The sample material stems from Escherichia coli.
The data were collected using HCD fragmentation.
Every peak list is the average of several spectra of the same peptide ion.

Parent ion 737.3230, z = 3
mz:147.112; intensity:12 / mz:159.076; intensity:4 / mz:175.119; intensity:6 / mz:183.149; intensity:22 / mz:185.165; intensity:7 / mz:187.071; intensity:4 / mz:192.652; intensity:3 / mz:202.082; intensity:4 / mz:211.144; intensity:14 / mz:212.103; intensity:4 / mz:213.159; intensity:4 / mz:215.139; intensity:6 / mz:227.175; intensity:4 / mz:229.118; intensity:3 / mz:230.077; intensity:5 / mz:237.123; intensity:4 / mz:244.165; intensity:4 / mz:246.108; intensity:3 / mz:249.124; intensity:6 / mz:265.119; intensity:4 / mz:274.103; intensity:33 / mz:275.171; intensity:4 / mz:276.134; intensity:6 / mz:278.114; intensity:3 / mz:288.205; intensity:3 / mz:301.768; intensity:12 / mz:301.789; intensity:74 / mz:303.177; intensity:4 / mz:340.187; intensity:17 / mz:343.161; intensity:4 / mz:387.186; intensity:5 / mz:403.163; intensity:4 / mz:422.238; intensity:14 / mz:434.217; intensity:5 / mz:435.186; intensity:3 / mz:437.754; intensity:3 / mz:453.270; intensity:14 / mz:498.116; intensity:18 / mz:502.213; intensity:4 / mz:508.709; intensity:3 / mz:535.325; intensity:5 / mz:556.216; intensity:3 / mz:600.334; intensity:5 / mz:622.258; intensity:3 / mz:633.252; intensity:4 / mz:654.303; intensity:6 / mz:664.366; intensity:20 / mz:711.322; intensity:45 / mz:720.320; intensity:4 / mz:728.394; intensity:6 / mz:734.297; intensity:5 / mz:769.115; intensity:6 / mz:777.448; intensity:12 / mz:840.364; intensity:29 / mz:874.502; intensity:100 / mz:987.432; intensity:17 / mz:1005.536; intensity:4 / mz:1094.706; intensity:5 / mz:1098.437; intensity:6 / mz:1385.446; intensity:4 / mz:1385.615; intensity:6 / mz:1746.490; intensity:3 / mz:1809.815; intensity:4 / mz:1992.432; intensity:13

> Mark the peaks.
147.112 y1; 246.108 a3; 274.103 b3; 275.171 y2; 340.187 int(PIE); 387.186 b4; 422.238 y3; 437.754 y7++; 453.270 int(PIEL); 502.213 b5; 535.325 y4; 600.334 int(PIELF); 633.252 b6; 664.366 y5; 728.394 int(PIELFQ); 734.297 b7; 777.448 y6; 874.502 y7; 1005.536 y8

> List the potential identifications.
SGEIDMTY(ph)NNMPIELFQK
Posterior probability: 95%
Other candidates: none